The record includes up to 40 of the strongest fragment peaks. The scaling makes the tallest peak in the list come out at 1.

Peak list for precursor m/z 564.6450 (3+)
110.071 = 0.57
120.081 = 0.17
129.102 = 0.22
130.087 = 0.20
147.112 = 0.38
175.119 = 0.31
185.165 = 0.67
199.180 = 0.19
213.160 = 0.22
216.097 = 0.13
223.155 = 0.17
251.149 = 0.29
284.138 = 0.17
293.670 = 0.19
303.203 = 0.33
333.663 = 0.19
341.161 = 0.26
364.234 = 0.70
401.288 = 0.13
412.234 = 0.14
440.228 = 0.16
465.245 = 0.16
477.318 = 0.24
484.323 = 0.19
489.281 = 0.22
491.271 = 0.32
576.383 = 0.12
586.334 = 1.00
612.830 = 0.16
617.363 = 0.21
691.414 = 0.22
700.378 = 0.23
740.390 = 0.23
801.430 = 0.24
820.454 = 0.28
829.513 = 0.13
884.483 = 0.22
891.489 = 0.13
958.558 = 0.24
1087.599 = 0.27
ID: LLHIVDEATNPWGVK (prob. 0.99)
Mods: none
Chemical formula: C78H122N20O22
Bonds covered: 11 of 14
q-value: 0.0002
Stretches of unproven order: L1-H3, G13-V14
Peak assignments:
  147.112 y1
  303.203 y3
  489.281 y4
  586.334 y5
  293.670 y5^2
  700.378 y6
  801.430 y7
  364.234 b3
  477.318 b4
  576.383 b5
  691.414 b6
  820.454 b7
  891.489 b8
  129.102 y1-18
  130.087 y1-17
  199.180 a2
  185.165 internal-IV-28
  213.160 internal-IV
  216.097 internal-TN
  223.155 internal-LH-28
  251.149 internal-LH
  284.138 internal-PW
  341.161 internal-PWG
  440.228 internal-PWGV
  465.245 internal-HIVD
  110.071 H immonium

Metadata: Proteolytic enzyme: trypsin. Instrument: Q Exactive, HCD.